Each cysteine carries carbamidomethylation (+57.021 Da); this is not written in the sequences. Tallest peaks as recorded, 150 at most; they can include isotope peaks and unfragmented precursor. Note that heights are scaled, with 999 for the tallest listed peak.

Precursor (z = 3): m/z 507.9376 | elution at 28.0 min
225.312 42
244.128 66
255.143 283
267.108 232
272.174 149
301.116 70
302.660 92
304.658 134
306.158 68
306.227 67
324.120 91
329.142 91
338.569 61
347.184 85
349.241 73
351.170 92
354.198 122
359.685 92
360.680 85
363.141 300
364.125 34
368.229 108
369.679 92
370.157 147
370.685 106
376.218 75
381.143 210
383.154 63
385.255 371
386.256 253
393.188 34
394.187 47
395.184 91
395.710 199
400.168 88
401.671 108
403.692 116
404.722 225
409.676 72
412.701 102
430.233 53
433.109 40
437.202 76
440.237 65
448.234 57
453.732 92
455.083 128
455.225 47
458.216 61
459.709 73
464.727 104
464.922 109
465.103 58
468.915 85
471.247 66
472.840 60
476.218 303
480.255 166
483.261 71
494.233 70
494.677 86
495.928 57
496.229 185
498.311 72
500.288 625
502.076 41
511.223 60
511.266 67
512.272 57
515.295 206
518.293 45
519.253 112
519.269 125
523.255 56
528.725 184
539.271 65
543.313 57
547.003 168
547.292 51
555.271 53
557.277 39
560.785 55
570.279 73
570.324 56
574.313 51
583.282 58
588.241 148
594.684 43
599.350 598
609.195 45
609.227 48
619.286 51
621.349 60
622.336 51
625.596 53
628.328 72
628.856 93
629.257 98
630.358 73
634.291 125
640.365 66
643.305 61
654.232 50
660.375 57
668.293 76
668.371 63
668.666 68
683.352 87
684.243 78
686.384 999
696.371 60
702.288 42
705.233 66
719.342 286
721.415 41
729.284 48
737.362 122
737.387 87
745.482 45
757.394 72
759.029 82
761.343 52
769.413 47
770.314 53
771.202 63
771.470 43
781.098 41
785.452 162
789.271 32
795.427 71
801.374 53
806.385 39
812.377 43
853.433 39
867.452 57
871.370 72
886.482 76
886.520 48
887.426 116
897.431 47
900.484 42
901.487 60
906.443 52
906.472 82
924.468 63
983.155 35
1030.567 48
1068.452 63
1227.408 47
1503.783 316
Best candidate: EHNLKDVSVDIPR, confident, 99%
Modifications: none
Calculated monoisotopic mass: 1520.7947 Da
Error: -2.5 ppm
Share of listed intensity explained: 34%
Organism: Caulobacter vibrioides
Peak labels:
255.143	y2-NH3
267.108	b2
272.174	y2
302.660	b5-H2O^2
363.141	b3-H2O
364.125	b3-NH3
368.229	y3-NH3
385.255	y3
430.233	int. KDVS
464.922	y12^3
476.218	b4-H2O
483.261	y4-NH3
494.233	b4
500.288	y4
599.350	y5
622.336	b5
668.371	y6-H2O
686.384	y6
719.342	b6-H2O
737.362	b6
785.452	y7
900.484	y8
906.443	b8-NH3

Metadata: The sample originates from Caulobacter vibrioides NA1000. Washed cell pellets lysed by pressure disruption with 0.01% SDS; FASP with DTT/iodoacetamide and overnight trypsin digestion; nanoElute C18 25 cm nano-LC coupled to timsTOF Pro, DDA-PASEF, Mascot search. Sample details: strain: NA1000; material: whole cells. Proteins were cut into peptides with trypsin. Data were collected on timsTOF Pro.